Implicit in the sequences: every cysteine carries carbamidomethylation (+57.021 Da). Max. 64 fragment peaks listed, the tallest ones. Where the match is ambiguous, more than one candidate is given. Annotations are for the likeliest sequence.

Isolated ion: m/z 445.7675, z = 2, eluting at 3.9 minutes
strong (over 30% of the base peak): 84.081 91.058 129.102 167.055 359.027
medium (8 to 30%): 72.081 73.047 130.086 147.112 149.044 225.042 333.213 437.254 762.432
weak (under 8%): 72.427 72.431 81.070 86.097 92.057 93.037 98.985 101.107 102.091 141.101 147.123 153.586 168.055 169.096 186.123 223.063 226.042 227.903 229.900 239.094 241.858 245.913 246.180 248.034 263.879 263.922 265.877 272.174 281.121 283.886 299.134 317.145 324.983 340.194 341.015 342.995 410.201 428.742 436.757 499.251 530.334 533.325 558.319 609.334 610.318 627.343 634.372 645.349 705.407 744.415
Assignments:
72.081 → immonium V
84.081 → immonium K-17
86.097 → immonium L/I
101.107 → a1
129.102 → y1-18
130.086 → y1-17
147.112 → y1
169.096 → b2-17
186.123 → b2
246.180 → y2
317.145 → internal GATS
333.213 → y3
340.194 → b4-18
436.757 → p-18^2
437.254 → p-17^2
533.325 → y5
558.319 → b6
627.343 → b7-18
634.372 → y6
645.349 → b7
705.407 → y7
744.415 → b8
762.432 → y8
Candidate sequences: {"KGATSISVK": "99%"}
Calculated mass: 889.5233 Da
Bonds covered: 7 of 8
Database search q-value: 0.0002
Protein match: Plastocyanin-like domain-containing protein (NITMOv2_3660, A0A0K2GHG0)
Species: Nitrospira moscoviensis
Observed mass: 889.520 Da
Order taken from the database: S5-I6

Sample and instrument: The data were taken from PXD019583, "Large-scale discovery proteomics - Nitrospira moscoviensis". Species: Nitrospira moscoviensis. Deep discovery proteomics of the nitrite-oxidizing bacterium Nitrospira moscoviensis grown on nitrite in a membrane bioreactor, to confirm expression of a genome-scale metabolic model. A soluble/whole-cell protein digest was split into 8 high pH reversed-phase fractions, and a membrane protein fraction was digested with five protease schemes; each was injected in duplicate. The sample: run type: fraction series; strain: M-1; genome: NZ_CP011801.1; material: cells; medium: NOB mineral salts medium with nitrite; setting: membrane bioreactor, steady state; extract: soluble protein fraction, high pH reversed-phase fractionated; fraction: high pH fraction 5. The digesting enzyme was trypsin. Measurements were performed with Q Exactive as the instrument.